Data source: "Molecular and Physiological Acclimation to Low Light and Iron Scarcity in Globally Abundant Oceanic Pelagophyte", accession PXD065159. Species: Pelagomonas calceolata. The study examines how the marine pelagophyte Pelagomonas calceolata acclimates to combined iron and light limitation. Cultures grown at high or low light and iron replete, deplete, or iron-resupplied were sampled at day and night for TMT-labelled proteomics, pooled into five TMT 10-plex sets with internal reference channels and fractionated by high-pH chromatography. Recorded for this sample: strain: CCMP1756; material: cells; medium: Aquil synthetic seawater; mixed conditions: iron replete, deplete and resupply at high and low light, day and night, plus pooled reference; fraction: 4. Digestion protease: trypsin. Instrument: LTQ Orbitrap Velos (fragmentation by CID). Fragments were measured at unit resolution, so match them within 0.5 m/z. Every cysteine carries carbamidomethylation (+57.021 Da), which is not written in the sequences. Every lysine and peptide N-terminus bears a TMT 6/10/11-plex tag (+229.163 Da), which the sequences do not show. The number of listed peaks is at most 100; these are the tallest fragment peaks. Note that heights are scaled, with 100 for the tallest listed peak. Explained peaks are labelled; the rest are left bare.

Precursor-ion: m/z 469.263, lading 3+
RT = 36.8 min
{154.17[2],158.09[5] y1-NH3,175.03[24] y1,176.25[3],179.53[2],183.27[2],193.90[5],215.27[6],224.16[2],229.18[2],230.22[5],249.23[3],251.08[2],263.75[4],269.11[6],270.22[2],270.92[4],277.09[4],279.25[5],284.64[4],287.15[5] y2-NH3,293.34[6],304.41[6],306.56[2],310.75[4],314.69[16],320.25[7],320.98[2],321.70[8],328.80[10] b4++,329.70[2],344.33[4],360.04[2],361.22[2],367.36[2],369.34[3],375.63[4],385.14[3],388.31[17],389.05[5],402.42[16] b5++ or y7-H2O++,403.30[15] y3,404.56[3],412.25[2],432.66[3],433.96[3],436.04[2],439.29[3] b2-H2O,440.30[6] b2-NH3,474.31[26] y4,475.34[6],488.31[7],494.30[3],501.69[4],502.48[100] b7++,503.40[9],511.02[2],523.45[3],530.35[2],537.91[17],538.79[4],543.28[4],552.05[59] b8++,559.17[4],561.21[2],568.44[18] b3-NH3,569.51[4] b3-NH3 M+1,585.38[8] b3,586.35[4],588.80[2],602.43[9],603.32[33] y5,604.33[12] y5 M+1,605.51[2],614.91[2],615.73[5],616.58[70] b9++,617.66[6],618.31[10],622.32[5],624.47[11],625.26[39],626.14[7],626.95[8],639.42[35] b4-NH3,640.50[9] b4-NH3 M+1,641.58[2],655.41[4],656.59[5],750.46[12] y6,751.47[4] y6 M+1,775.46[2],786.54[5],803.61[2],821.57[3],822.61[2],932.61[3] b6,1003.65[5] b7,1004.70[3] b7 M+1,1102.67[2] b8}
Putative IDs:
* RAQAFEAVER [0.99]
Modifications: only the fixed ones
Calculated mass: 1404.7677 Da
Intensity explained: 57%
Bonds covered: 7 of 9
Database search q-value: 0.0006
From protein: Uncharacterized protein (PECAL_4P08360, A0A8J2SSQ9)
Organism: Pelagomonas calceolata
Precursor neutral mass: 1404.767 Da
Residues whose order the peaks leave open: R1-Q3